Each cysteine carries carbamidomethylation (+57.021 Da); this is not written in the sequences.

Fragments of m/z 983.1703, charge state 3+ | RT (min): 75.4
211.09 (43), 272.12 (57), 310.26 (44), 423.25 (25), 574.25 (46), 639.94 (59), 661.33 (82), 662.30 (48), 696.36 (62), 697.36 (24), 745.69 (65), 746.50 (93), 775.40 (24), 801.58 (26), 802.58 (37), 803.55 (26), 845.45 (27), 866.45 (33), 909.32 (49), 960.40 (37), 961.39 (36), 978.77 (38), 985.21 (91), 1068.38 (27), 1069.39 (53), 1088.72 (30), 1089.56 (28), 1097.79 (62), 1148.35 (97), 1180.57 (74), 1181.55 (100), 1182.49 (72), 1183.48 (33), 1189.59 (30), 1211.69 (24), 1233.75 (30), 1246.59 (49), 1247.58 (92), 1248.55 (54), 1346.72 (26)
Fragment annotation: 272.12 -> y2 | 574.25 -> y5 | 661.33 -> y6 | 845.45 -> y8 | 423.25 -> y8(2+) | 960.40 -> y9 | 1189.59 -> y11 | 1246.59 -> y12 | 1180.57 -> b10 | 745.69 -> b13(2+)
Sequences that fit: {"MANYRNTSEIPLVLVGTQDAISSTNPR": 0.90}
Modified residues: none
Formula: C125H207N37O43S
Mass error: +0.7 ppm
Matched intensity: 25%
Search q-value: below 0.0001
From protein: Arf-GAP with GTPase, ANK repeat and PH domain-containing protein 1 (Agap1, Q8BXK8)

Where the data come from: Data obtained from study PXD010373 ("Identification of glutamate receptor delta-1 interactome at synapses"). The biological source of the sample is Mus musculus. Sample conditions: strain: Swiss; material: brain synaptic membrane fraction; time: postnatal day 15; extract: immunoprecipitation, on-bead tryptic digest. Enzymatic digestion was performed using trypsin. Acquisition details: instrument Orbitrap Fusion Lumos, fragmentation HCD. Expect fragment mass errors of up to 0.5 m/z.